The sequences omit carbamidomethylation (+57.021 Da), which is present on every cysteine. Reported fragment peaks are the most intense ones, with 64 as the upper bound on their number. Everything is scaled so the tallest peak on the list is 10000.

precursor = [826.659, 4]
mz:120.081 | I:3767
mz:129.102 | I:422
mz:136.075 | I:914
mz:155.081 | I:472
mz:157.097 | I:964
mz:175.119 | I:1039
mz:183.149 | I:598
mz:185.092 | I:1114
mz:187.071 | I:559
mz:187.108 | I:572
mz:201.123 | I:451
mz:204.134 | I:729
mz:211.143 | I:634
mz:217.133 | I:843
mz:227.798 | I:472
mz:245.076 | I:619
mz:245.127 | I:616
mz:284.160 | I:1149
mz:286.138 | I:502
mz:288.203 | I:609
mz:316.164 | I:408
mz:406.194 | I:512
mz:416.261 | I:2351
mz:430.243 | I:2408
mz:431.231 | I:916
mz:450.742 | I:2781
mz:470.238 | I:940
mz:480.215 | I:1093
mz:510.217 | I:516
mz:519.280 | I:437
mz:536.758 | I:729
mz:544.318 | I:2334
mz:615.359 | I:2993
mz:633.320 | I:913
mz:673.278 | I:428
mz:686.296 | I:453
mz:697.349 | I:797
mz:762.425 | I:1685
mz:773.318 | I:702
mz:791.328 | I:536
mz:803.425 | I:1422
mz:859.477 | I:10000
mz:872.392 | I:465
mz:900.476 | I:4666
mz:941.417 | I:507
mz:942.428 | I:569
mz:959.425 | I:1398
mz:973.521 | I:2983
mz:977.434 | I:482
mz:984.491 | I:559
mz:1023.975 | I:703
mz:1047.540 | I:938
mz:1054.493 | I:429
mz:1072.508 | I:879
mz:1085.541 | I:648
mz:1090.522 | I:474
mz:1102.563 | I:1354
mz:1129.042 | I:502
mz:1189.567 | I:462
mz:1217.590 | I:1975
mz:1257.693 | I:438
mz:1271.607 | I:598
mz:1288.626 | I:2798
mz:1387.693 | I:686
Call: SPVFLYEDHTGKPGPEEYPLFPGINLSDGK
Confidence: 99%
Mods: none | Calculated monoisotopic mass: 3302.6136 Da | Bonds covered: 13 of 29 | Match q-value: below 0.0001 | Protein match: Collagen alpha-1(V) chain (Col5a1, O88207) | Position in protein: 135-164 | Protein's organism: Mus musculus
Fragment assignments: 120.081 imm(F) | 129.102 y1-H2O | 136.075 imm(Y) | 157.097 a2 | 185.092 b2 | 187.108 y2-NH3 | 204.134 y2 | 284.160 b3 | 406.194 y4 | 431.231 b4 | 450.742 y9²⁺ | 510.217 PGPEE internal | 519.280 y5 | 544.318 b5 | 633.320 y6 | 673.278 PGPEEY internal | 803.425 y8 | 900.476 y9 | 1023.975 b18²⁺ | 1047.540 y10 | 1072.508 b19²⁺ | 1129.042 b20²⁺ | 1257.693 y12
Probable co-eluting peptide: VSNGAGSMSVSLVADENPFAQGALR (3+), giving 175.119 y1 | 288.203 y2 | 416.261 y4 | 615.359 y6 | 762.425 y7 | 859.477 y8 | 973.521 y9 | 977.434 b11 | 1090.522 b12 | 1102.563 y10 | 1217.590 y11 | 1288.626 y12 | 1387.693 y13

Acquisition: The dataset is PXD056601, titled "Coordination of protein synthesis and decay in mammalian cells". The sample originates from Mus musculus. FASP digestion (TCEP reduction, iodoacetamide alkylation, trypsin/LysC), C18 StageTip desalting; nanoLC on 50 cm C18 column, 150 min gradient, Orbitrap Exploris 480, data-dependent HCD acquisition, label-free quantification. The enzyme used for digestion was trypsin. The mass spectrometer used was Orbitrap Exploris 480, with HCD as the fragmentation method.